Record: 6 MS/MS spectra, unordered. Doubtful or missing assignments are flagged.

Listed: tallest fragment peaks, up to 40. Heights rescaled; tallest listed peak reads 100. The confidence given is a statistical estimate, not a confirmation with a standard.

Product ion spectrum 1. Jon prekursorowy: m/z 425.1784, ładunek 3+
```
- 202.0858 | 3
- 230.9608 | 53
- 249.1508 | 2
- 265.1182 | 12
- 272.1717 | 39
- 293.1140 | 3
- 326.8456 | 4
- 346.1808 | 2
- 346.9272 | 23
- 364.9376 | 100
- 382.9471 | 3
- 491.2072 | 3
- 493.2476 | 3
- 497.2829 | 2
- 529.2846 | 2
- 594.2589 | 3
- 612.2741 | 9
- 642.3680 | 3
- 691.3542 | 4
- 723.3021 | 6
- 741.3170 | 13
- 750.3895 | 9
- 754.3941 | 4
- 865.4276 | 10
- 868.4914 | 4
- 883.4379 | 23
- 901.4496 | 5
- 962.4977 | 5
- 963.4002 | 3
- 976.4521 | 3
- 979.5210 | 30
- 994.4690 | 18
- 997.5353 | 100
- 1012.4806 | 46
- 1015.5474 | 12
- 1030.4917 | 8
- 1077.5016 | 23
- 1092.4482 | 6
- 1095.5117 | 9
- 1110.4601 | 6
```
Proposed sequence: YEEQERS[Phospho]PR - 99%
Molecular formula: C49H77N16O22P
Cleavages seen: 3 of 8
From protein: Pre-mRNA-splicing factor CWC22 homolog (CWC22, Q9HCG8)
Order not fixed by the main ion series: E3-S7, P8-R9
Fragment matches:
249.1508	y4-98(2+)
265.1182	a2
272.1717	y2
293.1140	b2
491.2072	y7(2+)
754.3941	y6-98
883.4379	y7-98
963.4002	y7-18
1012.4806	y8-98
1092.4482	y8-18
1110.4601	y8

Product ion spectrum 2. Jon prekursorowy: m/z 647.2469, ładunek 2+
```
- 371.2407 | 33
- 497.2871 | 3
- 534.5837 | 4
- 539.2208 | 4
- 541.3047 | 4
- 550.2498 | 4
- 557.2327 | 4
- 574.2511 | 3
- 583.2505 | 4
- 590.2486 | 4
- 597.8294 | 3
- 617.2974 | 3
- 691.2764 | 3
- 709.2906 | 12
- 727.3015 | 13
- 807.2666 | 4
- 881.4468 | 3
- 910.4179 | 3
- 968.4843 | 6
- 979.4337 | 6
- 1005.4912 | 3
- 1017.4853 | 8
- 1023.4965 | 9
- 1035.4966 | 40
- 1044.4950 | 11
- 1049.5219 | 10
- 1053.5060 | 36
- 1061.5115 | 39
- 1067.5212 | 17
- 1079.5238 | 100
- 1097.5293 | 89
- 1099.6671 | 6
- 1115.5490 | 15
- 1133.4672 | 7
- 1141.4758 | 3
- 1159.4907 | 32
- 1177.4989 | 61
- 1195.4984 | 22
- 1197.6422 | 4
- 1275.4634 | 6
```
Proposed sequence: ESS[Phospho]RDTS[Phospho]PVR - 50% / ES[Phospho]SRDTS[Phospho]PVR - 20% / ESS[Phospho]RDT[Phospho]SPVR - 10%
Same sequence; the site is what is uncertain.
From protein: CLIP-associating protein 2 (CLASP2, O75122)
Fragment matches (top candidate):
371.2407	y3
541.3047	y5-98
557.2327	b5-98
910.4179	y7
979.4337	y8-98

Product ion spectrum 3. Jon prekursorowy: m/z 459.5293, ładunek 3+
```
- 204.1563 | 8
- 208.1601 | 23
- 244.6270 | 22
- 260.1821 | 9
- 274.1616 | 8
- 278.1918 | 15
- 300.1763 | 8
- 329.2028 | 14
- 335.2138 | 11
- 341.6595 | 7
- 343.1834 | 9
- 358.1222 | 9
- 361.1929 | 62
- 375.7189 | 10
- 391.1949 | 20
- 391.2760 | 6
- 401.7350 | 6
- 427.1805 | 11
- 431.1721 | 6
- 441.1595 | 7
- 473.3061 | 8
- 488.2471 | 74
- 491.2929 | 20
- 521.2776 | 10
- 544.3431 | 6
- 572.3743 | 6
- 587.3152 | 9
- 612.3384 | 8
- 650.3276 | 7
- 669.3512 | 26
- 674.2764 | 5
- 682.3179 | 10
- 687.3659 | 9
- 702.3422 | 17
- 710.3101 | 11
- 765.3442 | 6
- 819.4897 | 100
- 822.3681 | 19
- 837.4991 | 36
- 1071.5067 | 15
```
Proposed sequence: YT[Phospho]SDKDVPSER - 50% / YTS[Phospho]DKDVPSER - 35%
Same sequence; the site is what is uncertain.
From protein: Pre-mRNA-splicing factor CWC22 homolog (CWC22, Q9HCG8)
Fragment matches (top candidate):
244.6270	y4(2+)
391.1949	y3
488.2471	y4
587.3152	y5
702.3422	y6

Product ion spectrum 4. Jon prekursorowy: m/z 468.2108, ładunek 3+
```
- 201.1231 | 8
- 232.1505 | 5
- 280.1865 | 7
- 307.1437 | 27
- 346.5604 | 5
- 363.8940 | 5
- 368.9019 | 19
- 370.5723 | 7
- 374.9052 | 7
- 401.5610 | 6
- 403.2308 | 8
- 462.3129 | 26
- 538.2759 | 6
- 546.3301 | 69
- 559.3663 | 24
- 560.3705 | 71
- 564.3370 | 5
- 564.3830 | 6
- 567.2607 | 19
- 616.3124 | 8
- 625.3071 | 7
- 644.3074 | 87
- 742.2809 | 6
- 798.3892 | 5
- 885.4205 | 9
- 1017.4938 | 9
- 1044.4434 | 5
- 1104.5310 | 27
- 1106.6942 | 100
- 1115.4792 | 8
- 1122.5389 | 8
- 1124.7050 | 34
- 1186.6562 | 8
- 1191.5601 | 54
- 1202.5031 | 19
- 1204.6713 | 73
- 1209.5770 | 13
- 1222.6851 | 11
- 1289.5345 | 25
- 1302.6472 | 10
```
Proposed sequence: LSSAGPRS[Phospho]PYC[Carbamidomethyl]K - 90% / LSS[Phospho]AGPRSPYC[Carbamidomethyl]K - 5%
Same sequence; the site is what is uncertain.
Molecular formula: C56H92N17O21PS
Cleavages seen: 6 of 11
From protein: ATPase family AAA domain-containing protein 2 (ATAD2, Q6PL18)
Order not fixed by the main ion series: G5-S8, P9-Y10, C11-K12
Fragment matches (top candidate):
201.1231	b2
307.1437	y2
567.2607	y4
1017.4938	y9-98
1044.4434	y8
1104.5310	y10-98
1115.4792	y9
1191.5601	y11-98
1202.5031	y10
1289.5345	y11

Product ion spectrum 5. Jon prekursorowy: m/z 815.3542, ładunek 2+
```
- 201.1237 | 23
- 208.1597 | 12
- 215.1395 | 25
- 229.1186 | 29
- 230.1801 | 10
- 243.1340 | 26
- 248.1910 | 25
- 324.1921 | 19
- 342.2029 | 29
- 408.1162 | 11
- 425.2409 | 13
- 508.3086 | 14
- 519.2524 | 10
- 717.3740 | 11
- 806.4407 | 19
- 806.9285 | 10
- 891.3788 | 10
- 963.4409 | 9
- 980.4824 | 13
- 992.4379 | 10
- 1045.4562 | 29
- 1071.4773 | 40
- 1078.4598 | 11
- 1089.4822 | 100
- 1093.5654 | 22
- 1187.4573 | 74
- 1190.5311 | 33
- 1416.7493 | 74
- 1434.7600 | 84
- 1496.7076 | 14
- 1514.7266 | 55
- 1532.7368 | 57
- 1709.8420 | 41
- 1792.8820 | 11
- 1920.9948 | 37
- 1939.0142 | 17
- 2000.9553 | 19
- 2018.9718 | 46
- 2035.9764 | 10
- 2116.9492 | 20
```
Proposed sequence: EVLTPTS[Phospho]TSDNETR - 40% / EVLTPTSTS[Phospho]DNETR - 25% / EVLTPTST[Phospho]SDNETR - 20%
Same sequence; the site is what is uncertain.
From protein: Ubiquitin carboxyl-terminal hydrolase 34 (USP34, Q70CQ2)
Fragment matches (top candidate):
201.1237	a2
229.1186	b2
324.1921	b3-18
342.2029	b3
425.2409	b4-18
519.2524	y4
891.3788	b8-18
992.4379	y9-98
1089.4822	y10-98
1187.4573	y10
1190.5311	y11-98

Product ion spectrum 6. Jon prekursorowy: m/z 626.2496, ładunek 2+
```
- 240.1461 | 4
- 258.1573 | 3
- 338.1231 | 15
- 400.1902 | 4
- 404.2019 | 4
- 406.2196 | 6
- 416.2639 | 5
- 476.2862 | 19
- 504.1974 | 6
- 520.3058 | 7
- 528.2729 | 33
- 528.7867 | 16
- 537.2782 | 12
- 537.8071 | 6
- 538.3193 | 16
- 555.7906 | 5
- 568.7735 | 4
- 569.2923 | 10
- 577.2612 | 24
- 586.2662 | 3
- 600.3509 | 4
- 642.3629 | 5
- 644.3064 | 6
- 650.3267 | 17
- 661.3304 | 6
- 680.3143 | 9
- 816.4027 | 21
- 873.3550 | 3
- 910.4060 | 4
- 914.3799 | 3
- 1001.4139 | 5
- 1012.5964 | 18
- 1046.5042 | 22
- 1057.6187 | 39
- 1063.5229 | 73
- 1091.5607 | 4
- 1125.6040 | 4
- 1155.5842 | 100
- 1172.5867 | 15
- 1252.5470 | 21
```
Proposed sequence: RT[Phospho]PS[Phospho]PSYQR - 90%
Molecular formula: C46H76N16O21P2
Cleavages seen: 2 of 8
From protein: Zinc finger CCCH domain-containing protein 13 (ZC3H13, Q5T200)
Order not fixed by the main ion series: R1-T2, P3-S4, P5-R9
Fragment matches:
240.1461	b2-98
338.1231	b2
504.1974	b4-98
577.2612	prec-98(2+)
650.3267	y5
816.4027	y7-98
914.3799	y7

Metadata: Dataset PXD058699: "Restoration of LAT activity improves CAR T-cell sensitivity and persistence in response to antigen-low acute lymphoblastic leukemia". Origin (species): Homo sapiens. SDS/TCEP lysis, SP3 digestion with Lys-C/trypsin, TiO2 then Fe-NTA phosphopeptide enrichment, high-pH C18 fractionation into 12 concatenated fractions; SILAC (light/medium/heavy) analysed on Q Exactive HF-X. Protein cleavage by trypsin. Mass spectrometer: Q Exactive HF-X. The peak lists were processed by MaxQuant, which moves fragments of known charge to their 1+ m/z.